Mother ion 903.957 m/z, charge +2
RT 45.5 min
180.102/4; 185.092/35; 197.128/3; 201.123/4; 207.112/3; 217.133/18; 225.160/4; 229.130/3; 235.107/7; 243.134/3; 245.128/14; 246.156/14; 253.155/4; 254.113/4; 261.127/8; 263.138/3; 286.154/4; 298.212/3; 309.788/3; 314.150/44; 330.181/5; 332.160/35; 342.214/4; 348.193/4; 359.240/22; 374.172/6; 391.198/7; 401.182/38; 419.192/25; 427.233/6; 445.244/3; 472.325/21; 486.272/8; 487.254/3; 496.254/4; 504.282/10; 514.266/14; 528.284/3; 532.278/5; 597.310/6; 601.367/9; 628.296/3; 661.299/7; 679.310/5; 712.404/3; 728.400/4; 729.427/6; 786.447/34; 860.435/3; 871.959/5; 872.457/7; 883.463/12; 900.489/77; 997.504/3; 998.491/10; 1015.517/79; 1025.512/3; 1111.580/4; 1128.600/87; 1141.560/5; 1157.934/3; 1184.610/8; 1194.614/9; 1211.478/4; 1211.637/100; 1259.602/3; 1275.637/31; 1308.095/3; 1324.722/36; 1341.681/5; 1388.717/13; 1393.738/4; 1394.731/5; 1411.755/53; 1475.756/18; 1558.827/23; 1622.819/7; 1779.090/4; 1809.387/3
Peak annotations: y2 = 246.156, y3 = 359.240, y4 = 472.325, y5 = 601.367, y6 = 729.427, y7 = 786.447, y8 = 900.489, y9 = 1015.517, y10 = 1128.600, y11 = 1275.637, y12 = 1388.717, y13 = 1475.756, y14 = 1622.819, y15²⁺ = 860.435, b2 = 185.092, b3 = 332.160, b4 = 419.192, b5 = 532.278, b6 = 679.310, y2-NH3 = 229.130, y3-NH3 = 342.214, y6-NH3 = 712.404, y8-NH3 = 883.463, y9-H2O = 997.504, y9-NH3 = 998.491, y10-NH3 = 1111.580, y11-CH4SO = 1211.637, y12-CH4SO = 1324.722, y13-CH4SO = 1411.755, y14-CH4SO = 1558.827, b3-H2O = 314.150, b4-H2O = 401.182, b5-H2O = 514.266, b6-H2O = 661.299, b7-CH4SO = 728.400, a4 = 391.198, a5 = 504.282, precursor-CH4SO²⁺ = 871.959, internal-SL = 201.123, internal-FS-CO = 207.112, internal-PF-CO = 217.133, internal-FS = 235.107, internal-EI = 243.134, internal-PF = 245.128, internal-LM[+15.9949] = 261.127, internal-ILA = 298.212, internal-FSL-H2O = 330.181, internal-FSL = 348.193, internal-PFSL = 445.244, precursor-CH4SO²⁺+i = 872.457
Ranking:
1. SPFSLM[+15.9949]LDNGQEILAR (99%)
Formula: C78H127N21O26S; Theoretical neutral mass: 1805.8982 Da; Cleavages seen: 14 of 15; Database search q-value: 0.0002; Neutral mass: 1805.899 Da; Residues the ladder does not order: A15-R16

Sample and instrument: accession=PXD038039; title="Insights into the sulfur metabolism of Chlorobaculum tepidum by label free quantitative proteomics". The analysed material came from Chlorobaculum tepidum TLS. Sample details: material: extracellular sulfur globules; time: 20 hours post incubation. Proteins were cut into peptides with trypsin. Spectra were acquired by HCD fragmentation.